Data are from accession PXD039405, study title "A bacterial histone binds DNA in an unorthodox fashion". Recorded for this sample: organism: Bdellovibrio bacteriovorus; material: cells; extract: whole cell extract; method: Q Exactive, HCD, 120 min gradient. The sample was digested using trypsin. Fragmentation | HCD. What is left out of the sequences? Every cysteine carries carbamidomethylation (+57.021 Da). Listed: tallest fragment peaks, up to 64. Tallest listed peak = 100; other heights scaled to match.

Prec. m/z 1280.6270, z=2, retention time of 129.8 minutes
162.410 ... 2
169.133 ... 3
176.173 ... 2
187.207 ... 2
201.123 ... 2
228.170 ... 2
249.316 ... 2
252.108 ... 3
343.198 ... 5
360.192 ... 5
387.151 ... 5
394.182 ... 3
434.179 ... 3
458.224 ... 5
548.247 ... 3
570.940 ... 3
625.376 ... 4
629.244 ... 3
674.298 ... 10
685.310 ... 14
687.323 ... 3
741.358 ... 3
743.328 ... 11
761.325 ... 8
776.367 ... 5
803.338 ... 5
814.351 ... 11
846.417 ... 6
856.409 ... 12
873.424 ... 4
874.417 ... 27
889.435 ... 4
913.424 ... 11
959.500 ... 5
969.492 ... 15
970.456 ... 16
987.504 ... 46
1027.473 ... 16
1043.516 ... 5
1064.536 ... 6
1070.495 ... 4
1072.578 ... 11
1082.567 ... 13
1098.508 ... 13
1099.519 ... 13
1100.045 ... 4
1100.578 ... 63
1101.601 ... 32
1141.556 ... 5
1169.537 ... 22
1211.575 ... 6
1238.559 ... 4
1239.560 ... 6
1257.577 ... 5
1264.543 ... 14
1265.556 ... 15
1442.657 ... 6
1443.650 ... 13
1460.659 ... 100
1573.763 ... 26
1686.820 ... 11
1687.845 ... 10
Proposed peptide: VKDDSESLLLPVYMGVEHNAASW
Reliability: 0.99
Modifications: none; Precursor mass error: +3.1 ppm; Bonds covered: 14 of 22; Source protein: Major outer membrane protein (Bd0427, Q6MQN4); Location: 259-281; Observed mass: 2559.239 Da; Specificity: one end was not made by the enzyme; Order taken from the database: V1-K2, S5-E6, P11-V12, Y13-M14, N19-W23
Identified fragments:
162.410 ... 2 <?>
169.133 ... 3 <?>
176.173 ... 2 <?>
187.207 ... 2 <?>
201.123 ... 2 <int. SL>
228.170 ... 2 <b2>
249.316 ... 2 <?>
252.108 ... 3 <int. HN>
343.198 ... 5 <b3>
360.192 ... 5 <int. PVY>
387.151 ... 5 <?>
394.182 ... 3 <int. VYM>
434.179 ... 3 <?>
458.224 ... 5 <b4>
548.247 ... 3 <y5>
570.940 ... 3 <?>
625.376 ... 4 <?>
629.244 ... 3 <?>
674.298 ... 10 <b6>
685.310 ... 14 <y6>
687.323 ... 3 <?>
741.358 ... 3 <?>
743.328 ... 11 <b7-H2O>
761.325 ... 8 <b7>
776.367 ... 5 <?>
803.338 ... 5 <?>
814.351 ... 11 <y7>
846.417 ... 6 <a8>
856.409 ... 12 <b8-H2O>
873.424 ... 4 <?>
874.417 ... 27 <b8>
889.435 ... 4 <?>
913.424 ... 11 <y8>
959.500 ... 5 <a9>
969.492 ... 15 <b9-H2O>
970.456 ... 16 <y9>
987.504 ... 46 <b9>
1027.473 ... 16 <?>
1043.516 ... 5 <y19-NH3++>
1064.536 ... 6 <?>
1070.495 ... 4 <?>
1072.578 ... 11 <?>
1082.567 ... 13 <b10-H2O>
1098.508 ... 13 <?>
1099.519 ... 13 <?>
1100.045 ... 4 <?>
1100.578 ... 63 <b10>
1101.601 ... 32 <?>
1141.556 ... 5 <?>
1169.537 ... 22 <?>
1211.575 ... 6 <?>
1238.559 ... 4 <?>
1239.560 ... 6 <?>
1257.577 ... 5 <?>
1264.543 ... 14 <y11>
1265.556 ... 15 <y11 13C>
1442.657 ... 6 <y13-H2O>
1443.650 ... 13 <y13-NH3>
1460.659 ... 100 <y13>
1573.763 ... 26 <y14>
1686.820 ... 11 <y15>
1687.845 ... 10 <?>